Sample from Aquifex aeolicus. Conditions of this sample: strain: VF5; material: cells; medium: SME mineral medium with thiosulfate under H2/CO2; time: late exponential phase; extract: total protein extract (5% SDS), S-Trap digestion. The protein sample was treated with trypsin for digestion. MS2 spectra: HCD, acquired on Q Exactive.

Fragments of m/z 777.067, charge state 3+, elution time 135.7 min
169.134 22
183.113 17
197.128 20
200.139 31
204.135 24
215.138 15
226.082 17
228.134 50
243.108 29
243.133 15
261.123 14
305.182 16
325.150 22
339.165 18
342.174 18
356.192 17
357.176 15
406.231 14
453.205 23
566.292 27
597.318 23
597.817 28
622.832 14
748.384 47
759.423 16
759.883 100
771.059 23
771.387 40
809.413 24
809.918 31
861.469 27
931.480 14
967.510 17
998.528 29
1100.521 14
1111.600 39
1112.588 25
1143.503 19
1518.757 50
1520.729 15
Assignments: 204.135 -> y2 +GK; 305.182 -> y3 +T; 406.231 -> y4 +T; 748.384 -> y8; 861.469 -> y9 +L; 998.528 -> y10 +H; 1518.757 -> y14; 759.883 -> y14(2+); 809.413 -> y15(2+) +V; 243.108 -> b2 +QN; 356.192 -> b3 +L; 226.082 -> b2-NH3; 339.165 -> b3-NH3; 453.205 -> b4-NH3; 566.292 -> b5-NH3; 771.059 -> precursor-H2O(3+); 771.387 -> precursor-NH3(3+); 169.134 -> int VP-CO; 197.128 -> int VP; 200.139 -> int NL-CO; 215.138 -> int IT; 228.134 -> int NL; 243.133 -> int LE; 357.176 -> int NLE; 809.918 -> y15(2+) M+1
Peptide: QNLNLEVPEFFHLGGDITTGK
Confidence: confident, 99%
Mods: none
Molecular formula: C105H161N27O33
Calculated monoisotopic mass: 2328.1750 Da
Share of listed intensity explained: 71%
Bond coverage: 10 of 20
Protein match: CRISPR type III-associated protein domain-containing protein (aq_385, O66706)
Protein positions: 265-285
Observed mass: 2328.179 Da